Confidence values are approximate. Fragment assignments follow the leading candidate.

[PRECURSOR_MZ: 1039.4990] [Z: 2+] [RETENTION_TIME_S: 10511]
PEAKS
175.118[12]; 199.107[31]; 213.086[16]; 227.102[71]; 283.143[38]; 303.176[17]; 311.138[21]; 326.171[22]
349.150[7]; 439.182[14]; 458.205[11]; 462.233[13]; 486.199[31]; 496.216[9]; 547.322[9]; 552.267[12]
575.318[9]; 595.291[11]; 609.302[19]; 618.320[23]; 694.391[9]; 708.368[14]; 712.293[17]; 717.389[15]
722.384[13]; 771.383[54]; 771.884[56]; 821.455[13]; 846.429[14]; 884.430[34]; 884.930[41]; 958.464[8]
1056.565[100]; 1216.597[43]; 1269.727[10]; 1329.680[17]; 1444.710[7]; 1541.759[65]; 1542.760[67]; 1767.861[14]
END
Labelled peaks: 1056.565 -> y9; 227.102 -> internal-PE; 1542.760 -> y13 M+1; 1541.759 -> y13; 771.884 -> y13 2+ M+1; 771.383 -> y13 2+; 1216.597 -> y10; 884.930 -> y15 2+ M+1; 283.143 -> a2; 884.430 -> y15 2+; 199.107 -> internal-PE-CO; 486.199 -> internal-PDLC[Carbamidomethyl]; 618.320 -> y5; 326.171 -> internal-PDL; 311.138 -> b2; 303.176 -> y2; 1329.680 -> y11; 712.293 -> internal-PEPDLC[Carbamidomethyl]; 213.086 -> internal-PD; 717.389 -> y6; 1767.861 -> y15; 439.182 -> internal-PEPD; 846.429 -> y7; 552.267 -> internal-PEPDL; 175.118 -> y1; 1444.710 -> y12
Match: YFPEPDLC[Carbamidomethyl]PIEVSVEQR
Probability: 99%
Close rivals: none found
Theoretical neutral mass: 2076.9826 Da
Matched intensity: 85%
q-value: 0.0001

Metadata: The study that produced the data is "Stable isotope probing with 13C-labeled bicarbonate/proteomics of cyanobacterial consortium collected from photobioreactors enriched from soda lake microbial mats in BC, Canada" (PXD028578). Cell pellets lysed in SDT buffer with bead beating and heating; FASP tryptic digestion; nanoLC on 50 cm PepMap C18 column, 260 min gradient, Q Exactive Plus Orbitrap; 13C/12C of peptides by Calis-p. Experimental condition: organism: cyanobacterial consortium (Candidatus Phormidium alkaliphilum with heterotrophic bacteria); material: cell pellet; treatment: 13C-bicarbonate (2% 13C); setting: stirred photobioreactor, 16:8 h light:dark. The digesting enzyme was trypsin. Fragmentation type: HCD.